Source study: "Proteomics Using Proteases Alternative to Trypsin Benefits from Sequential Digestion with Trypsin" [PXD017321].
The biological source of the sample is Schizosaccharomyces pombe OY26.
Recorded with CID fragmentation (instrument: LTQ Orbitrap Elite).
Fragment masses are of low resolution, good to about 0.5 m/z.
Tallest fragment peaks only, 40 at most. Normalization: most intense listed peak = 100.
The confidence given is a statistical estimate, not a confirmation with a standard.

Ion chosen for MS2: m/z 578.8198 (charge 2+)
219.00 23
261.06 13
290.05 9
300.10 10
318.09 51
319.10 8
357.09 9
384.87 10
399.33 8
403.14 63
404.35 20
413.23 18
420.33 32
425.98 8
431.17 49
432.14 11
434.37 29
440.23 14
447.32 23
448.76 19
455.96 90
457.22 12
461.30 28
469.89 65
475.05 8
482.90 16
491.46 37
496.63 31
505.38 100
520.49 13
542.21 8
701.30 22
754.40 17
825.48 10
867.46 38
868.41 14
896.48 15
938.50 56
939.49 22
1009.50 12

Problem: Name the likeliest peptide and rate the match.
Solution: LSRVPSNIAAE - almost certain, 99%

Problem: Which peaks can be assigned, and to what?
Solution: 219.00 y2, 290.05 y3, 357.09 b3, 403.14 y4, 425.98 b8-NH3(2+), 434.37 b8(2+), 469.89 b9(2+) or y9-H2O(2+), 505.38 b10(2+), 701.30 y7, 754.40 b7, 867.46 b8, 868.41 b8 13C, 938.50 b9, 1009.50 b10

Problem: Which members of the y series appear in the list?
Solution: y2, y3, y4 and y7.

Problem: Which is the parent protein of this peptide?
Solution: RNA polymerase-associated protein C651.09c (SPBC651.09c, O94667), residues 363 to 373.